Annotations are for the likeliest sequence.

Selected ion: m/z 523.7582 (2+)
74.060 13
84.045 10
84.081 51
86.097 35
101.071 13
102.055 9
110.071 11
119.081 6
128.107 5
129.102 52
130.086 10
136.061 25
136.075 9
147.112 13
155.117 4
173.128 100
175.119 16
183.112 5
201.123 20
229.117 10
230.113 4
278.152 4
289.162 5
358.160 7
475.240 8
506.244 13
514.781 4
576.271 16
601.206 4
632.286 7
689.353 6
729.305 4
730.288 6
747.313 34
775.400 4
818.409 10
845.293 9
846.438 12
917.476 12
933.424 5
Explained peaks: [(84.05, "immonium E-18"), (86.10, "immonium L/I"), (102.06, "immonium E"), (175.12, "y1"), (201.12, "a2"), (229.12, "b2"), (289.16, "y2"), (358.16, "b3"), (576.27, "y5"), (689.35, "y6"), (933.42, "y8")]
Sequence: LDELSAENR
Match confidence: confident, 99%
Alternative assignments: none close
Mods: none
Share of listed intensity explained: 23%
Bonds covered: 6 of 8
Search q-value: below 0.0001
Residues whose order the peaks leave open: S5-E7

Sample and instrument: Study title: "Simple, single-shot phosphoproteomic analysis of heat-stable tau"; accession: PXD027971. The study covers Macaca mulatta and Rattus norvegicus. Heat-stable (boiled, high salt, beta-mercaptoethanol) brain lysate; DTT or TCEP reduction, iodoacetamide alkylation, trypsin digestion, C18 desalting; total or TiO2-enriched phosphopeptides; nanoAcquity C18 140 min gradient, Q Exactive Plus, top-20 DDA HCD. Experimental condition: material: dorsolateral prefrontal cortex; time: 25.3 years of age; age group: aged; extract: heat-stable fraction, total lysate (unenriched). The enzyme used for digestion was trypsin.